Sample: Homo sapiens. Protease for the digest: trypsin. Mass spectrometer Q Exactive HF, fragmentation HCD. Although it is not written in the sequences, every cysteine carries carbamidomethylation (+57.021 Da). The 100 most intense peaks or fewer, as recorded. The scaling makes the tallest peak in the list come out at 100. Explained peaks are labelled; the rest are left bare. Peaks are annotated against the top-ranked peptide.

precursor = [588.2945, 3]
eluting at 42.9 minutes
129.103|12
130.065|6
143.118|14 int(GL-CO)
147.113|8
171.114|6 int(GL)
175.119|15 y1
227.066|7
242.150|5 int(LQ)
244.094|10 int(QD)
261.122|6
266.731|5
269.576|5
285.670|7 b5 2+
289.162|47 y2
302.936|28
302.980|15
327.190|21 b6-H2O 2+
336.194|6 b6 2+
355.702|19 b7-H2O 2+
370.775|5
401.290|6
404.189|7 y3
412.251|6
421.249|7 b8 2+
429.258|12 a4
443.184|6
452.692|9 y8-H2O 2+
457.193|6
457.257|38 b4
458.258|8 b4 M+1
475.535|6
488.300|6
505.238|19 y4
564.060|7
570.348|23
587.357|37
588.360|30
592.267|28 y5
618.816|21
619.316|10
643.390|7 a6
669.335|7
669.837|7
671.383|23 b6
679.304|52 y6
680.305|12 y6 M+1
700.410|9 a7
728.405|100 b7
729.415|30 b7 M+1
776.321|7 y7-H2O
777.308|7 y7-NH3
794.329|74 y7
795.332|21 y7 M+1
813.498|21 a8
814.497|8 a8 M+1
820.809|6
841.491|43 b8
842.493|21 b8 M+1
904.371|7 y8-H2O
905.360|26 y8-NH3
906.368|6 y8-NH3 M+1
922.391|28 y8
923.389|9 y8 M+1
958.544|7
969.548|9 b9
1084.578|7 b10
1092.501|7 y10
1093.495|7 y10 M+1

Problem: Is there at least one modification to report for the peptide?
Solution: Negative.

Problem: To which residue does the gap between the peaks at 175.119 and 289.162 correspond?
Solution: That is a gap of 114.043, so it matches asparagine (N) (residue mass 114.043).

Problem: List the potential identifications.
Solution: RSNVLTGLQDSSTDNR, probability 0.99